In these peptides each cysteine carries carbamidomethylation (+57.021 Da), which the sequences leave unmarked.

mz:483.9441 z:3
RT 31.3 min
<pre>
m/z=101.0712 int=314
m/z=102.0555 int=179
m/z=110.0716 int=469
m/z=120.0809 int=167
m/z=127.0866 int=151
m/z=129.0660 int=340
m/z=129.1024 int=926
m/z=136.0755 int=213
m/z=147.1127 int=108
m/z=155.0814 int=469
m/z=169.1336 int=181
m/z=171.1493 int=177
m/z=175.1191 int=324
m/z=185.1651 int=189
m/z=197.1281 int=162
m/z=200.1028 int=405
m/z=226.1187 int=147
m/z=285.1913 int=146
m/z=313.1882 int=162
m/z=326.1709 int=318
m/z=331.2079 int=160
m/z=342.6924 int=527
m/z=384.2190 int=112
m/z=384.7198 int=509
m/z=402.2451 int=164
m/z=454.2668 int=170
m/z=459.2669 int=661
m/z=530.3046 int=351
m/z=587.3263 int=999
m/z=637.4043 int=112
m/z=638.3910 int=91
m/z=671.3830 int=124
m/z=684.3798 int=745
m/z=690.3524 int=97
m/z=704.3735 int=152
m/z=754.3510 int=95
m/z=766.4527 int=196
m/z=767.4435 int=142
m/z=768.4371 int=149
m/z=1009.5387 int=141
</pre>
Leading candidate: GAALKPVEPGAGAGVR (high)
Calculated mass: 1448.8100 Da | Error: +0.4 ppm | Protein: Neural Wiskott-Aldrich syndrome protein (DPMN_016775, A0A9D4S7H5) | Protein positions: 412-427 | Taxon: Dreissena polymorpha
Matched peaks: [(101.0712, "a2+"), (102.0555, "imm E"), (127.0866, "internal-PG-CO"), (129.0660, "b2+"), (155.0814, "internal-PG"), (169.1336, "internal-PV-CO"), (175.1191, "y1+"), (197.1281, "internal-PV"), (200.1028, "b3+"), (226.1187, "internal-PGA"), (285.1913, "a4+"), (313.1882, "b4+"), (326.1709, "internal-PVE"), (331.2079, "y3+"), (342.6924, "y8++"), (402.2451, "y4+"), (454.2668, "internal-KPVE"), (459.2669, "y5+"), (530.3046, "y6+"), (587.3263, "y7+"), (637.4043, "b7+"), (684.3798, "y8+"), (766.4527, "b8+"), (1009.5387, "y11+")]

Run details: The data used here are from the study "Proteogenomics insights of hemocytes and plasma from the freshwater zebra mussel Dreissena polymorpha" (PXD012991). Organism: Dreissena polymorpha. Digestion enzyme: trypsin. Acquired on Q Exactive.